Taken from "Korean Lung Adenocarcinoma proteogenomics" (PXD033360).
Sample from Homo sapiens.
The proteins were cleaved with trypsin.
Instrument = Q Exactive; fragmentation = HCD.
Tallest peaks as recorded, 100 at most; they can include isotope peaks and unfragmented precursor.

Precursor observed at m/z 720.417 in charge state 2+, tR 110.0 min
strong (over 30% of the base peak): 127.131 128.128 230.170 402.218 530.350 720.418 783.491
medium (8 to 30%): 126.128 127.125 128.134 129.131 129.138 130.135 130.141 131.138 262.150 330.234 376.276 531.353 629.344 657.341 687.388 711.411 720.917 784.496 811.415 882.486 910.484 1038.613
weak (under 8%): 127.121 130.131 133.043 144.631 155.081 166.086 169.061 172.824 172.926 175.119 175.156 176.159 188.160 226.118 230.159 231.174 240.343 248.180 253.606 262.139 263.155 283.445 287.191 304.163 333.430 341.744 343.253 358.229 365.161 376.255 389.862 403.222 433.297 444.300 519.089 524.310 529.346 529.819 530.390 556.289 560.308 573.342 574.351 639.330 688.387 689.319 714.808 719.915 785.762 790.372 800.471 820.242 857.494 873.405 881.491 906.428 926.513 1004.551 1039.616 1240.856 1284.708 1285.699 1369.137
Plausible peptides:
1. [TMT6plex]-GDPGTPGVPGK[TMT6plex] [99%]
Chemical formula: C58[13C]8H108N14[15N]2O19
Share of listed intensity explained: 80%
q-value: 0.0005
Source protein: Collagen alpha-1(IV) chain (COL4A1, P02462)
Taxon: Homo sapiens
Neutral mass: 1438.819 Da
Order taken from the database: P3-G4, P6-G7
Assignments: 126.128: reporter | 127.121: reporter | 127.125: reporter | 127.131: reporter | 128.128: reporter | 128.134: reporter | 129.131: reporter | 129.138: reporter | 130.131: reporter | 130.135: reporter | 130.141: reporter | 131.138: reporter | 155.081: internal-PG | 230.170: cleaved tag | 231.174: cleaved tag 13C | 287.191: b1 | 376.276: y1 | 402.218: b2 | 403.222: b2 13C | 433.297: y2 | 530.350: y3 | 531.353: y3 13C | 556.289: b4 | 629.344: a5 | 639.330: b5-H2O | 657.341: b5 | 711.411: precursor-H2O(2+) | 720.418: precursor(2+) | 720.917: precursor(2+) 13C | 783.491: y6 | 784.496: y6 13C | 811.415: b7 | 882.486: a8 | 910.484: b8 | 1038.613: y9 | 1039.616: y9 13C